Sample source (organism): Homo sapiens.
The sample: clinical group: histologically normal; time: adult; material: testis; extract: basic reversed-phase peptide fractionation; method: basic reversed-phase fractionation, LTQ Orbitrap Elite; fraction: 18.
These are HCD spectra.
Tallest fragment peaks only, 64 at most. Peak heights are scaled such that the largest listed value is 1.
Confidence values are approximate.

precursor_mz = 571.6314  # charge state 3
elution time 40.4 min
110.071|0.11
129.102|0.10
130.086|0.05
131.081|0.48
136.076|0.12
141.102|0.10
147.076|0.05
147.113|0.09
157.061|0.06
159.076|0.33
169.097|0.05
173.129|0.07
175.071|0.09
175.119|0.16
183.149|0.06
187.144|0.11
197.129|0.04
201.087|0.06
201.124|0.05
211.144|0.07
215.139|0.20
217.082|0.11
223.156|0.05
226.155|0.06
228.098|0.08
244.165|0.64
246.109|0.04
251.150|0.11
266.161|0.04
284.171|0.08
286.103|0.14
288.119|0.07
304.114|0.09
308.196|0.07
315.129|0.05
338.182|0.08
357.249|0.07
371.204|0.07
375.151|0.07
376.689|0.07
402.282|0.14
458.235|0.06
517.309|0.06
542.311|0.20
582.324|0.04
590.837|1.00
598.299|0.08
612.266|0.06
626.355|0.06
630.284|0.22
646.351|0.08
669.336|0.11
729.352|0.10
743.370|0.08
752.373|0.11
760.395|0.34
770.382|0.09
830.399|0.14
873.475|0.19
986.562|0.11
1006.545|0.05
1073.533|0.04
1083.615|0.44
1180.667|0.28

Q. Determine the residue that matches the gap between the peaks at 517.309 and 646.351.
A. Gap of 129.042 observed, consistent with residue mass 129.043 for glutamate (E).

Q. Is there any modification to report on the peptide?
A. Nope.

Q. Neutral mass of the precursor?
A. Computed: 1711.872 Da. Method: (m/z − 1.00728) × 3.

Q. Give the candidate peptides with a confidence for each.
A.
1. SASSEAPPLINEDVKR (0.99)

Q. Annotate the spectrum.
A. a2 = 131.081; internal-AP-CO = 141.102; internal-SS-CO = 147.076; internal-SS-H2O = 157.061; b2 = 159.076; internal-AP = 169.097; internal-SS = 175.071; y1 = 175.119; internal-PL-CO = 183.149; internal-EA = 201.087; internal-PL = 211.144; internal-SE = 217.082; b3-H2O = 228.098; b3 = 246.109; internal-SSE-H2O = 286.103; internal-SEA = 288.119; internal-SSE = 304.114; internal-PPL = 308.196; b4-H2O = 315.129; internal-ASSE = 375.151; y3 = 402.282; y4 = 517.309; y9++ = 542.311; y10-NH3++ = 582.324; y10++ = 590.837; b7-H2O = 612.266; y11++ = 626.355; y5 = 646.351; y6-NH3 = 743.370; y6 = 760.395; y7 = 873.475; y8 = 986.562; y9 = 1083.615; y10 = 1180.667

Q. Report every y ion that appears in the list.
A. y1, y3, y4, y5, y6, y7, y8, y9, y10 and y11.